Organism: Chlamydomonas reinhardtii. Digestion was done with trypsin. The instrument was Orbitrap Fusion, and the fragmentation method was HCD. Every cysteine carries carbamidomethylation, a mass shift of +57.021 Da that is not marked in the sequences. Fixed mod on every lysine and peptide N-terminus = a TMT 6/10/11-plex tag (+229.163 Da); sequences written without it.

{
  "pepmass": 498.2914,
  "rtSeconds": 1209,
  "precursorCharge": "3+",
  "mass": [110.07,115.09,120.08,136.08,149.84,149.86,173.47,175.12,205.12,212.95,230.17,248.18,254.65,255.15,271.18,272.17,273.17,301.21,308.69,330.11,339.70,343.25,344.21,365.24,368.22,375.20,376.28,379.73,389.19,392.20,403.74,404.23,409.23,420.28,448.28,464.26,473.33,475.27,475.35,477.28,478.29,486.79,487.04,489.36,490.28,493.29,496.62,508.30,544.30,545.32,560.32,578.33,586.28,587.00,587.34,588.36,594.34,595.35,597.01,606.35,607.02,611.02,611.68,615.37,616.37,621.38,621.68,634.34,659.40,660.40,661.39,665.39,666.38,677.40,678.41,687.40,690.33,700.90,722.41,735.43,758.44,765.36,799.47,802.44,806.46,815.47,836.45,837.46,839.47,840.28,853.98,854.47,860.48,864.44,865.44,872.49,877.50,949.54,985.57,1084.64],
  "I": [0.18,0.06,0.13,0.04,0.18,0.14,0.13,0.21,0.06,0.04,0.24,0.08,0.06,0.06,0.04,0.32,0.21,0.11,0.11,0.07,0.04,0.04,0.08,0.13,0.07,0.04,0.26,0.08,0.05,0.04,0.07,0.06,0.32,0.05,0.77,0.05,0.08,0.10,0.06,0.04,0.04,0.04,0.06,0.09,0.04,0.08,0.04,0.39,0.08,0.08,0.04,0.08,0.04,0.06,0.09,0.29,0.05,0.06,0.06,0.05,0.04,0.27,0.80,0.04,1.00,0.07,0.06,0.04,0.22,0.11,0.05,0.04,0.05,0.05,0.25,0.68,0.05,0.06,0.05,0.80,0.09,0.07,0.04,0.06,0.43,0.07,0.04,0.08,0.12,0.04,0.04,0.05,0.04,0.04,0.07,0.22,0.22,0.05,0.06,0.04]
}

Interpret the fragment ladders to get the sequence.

The uncharged mass of the precursor at m/z 498.2914 (3+) is 1491.852 Da.

y series, reading in from the C-terminus, initial value water plus a proton (19.018):
y1 175.12: +156.10 = R
y2 272.17: +97.05 = P
y3 409.23: +137.06 = H
y4 508.30: +99.07 = V
y5 621.38: +113.08 = L/I
y6 678.41: +57.03 = G
y7 735.43: +57.02 = G
y8 806.46: +71.03 = A
y9 877.50: +71.04 = A
Remaining mass between the last y ion and MH+: 615.36 = a stretch that the mass alone does not identify

From a start of one proton (1.007), the b ions read from the N-terminal end:
b1 301.21: +300.20 = A with the terminal +229.16
b2 448.28: +147.07 = F
b4 616.37: +168.09 = maybe A + P; order not shown
b5 687.40: +71.03 = A
b6 758.44: +71.04 = A
b7 815.47: +57.03 = G
b8 872.49: +57.02 = G
b9 985.57: +113.08 = L/I
b10 1084.64: +99.07 = V
MH+ minus water minus the last b ion: 390.21 = a stretch that the mass alone does not identify

What the steps support is AF[gap 168.09]AAGGLVHPR; they leave the rest open. L stands for leucine or isoleucine, which have the same mass.

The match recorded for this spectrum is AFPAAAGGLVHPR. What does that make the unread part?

PA weighs 168.090, for the gap of 168.09.
The peptide's calculated mass is 1491.851 Da.

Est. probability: 0.99
Labelled peaks: 110.07 immonium H; 120.08 immonium F; 175.12 y1+; 205.12 y3++; 230.17 intact tag; 254.65 y4++; 255.15 y2-NH3+; 272.17 y2+; 301.21 b1+; 339.70 y6++; 368.22 y7++; 392.20 y3-NH3+; 403.74 y8++; 409.23 y3+; 420.28 a2+; 448.28 b2+; 508.30 y4+; 616.37 b4+; 621.38 y5+; 678.41 y6+; 687.40 b5+; 735.43 y7+; 758.44 b6+; 806.46 y8+; 815.47 b7+; 854.47 b8-H2O+; 860.48 y9-NH3+; 872.49 b8+; 877.50 y9+; 985.57 b9+; 1084.64 b10+